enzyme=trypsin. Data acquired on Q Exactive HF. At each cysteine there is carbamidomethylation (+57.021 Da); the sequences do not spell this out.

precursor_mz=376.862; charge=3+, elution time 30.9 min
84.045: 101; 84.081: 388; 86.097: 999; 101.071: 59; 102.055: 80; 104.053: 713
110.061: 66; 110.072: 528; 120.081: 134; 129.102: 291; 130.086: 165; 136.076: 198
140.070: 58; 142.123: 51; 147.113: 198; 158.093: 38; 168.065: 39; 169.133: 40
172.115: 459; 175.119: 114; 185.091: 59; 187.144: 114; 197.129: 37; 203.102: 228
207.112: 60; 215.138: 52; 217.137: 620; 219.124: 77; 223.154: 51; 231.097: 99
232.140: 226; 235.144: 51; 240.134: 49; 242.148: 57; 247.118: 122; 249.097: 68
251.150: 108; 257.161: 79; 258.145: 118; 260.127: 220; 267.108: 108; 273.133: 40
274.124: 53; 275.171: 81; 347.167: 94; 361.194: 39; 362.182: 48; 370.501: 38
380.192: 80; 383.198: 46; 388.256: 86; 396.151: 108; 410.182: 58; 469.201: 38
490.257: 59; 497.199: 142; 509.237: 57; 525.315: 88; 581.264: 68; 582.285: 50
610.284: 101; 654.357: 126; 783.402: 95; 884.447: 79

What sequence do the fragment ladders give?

Charge 3+ and m/z 376.862 put the neutral mass of the precursor at 1127.564 Da.

y series from the C-terminal end, starting value H2O + H+ (19.018):
y1 147.113: +128.095 = K
y2 275.171: +128.058 = Q
y3 388.256: +113.085 = L/I
y4 525.315: +137.059 = H
y5 654.357: +129.042 = E
y6 783.402: +129.045 = E
y7 884.447: +101.045 = T
How far from the last y ion to MH+? 244.12 = a gap, perhaps F + P, or L/I + M

Partial sequence: [244.12]TEEHLQK. I and L are not distinguished.

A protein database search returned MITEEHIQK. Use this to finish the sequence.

244.12 = MI (calculated 244.125)
Peptide mass: 1127.564 Da (calculated).

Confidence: 0.99
Fragment assignments: y1 147.113 | y2 275.171 | y3 388.256 | y4 525.315 | y5 654.357 | y6 783.402 | y7 884.447 | y1-H2O 129.102 | y1-NH3 130.086 | y2-H2O 257.161 | y2-NH3 258.145 | y6-H2O^2 383.198 | a2 217.137 | int(IT-CO) 187.144 | int(IT-H2O) 197.129 | int(TE-CO) 203.102 | int(IT) 215.138 | int(HI-CO) 223.154 | int(TE) 231.097 | int(IQ) 242.148 | int(EH-H2O) 249.097 | int(HI) 251.150 | int(EH) 267.108 | int(EHI-H2O) 362.182 | int(EHI) 380.192 | int(EEH) 396.151 | int(TEEH) 497.199 | int(EEHI) 509.237 | imm(E-H2O) 84.045 | imm(K-NH3) 84.081 | imm(L/I) 86.097 | imm(Q) 101.071 | imm(E) 102.055 | imm(M) 104.053 | imm(H) 110.072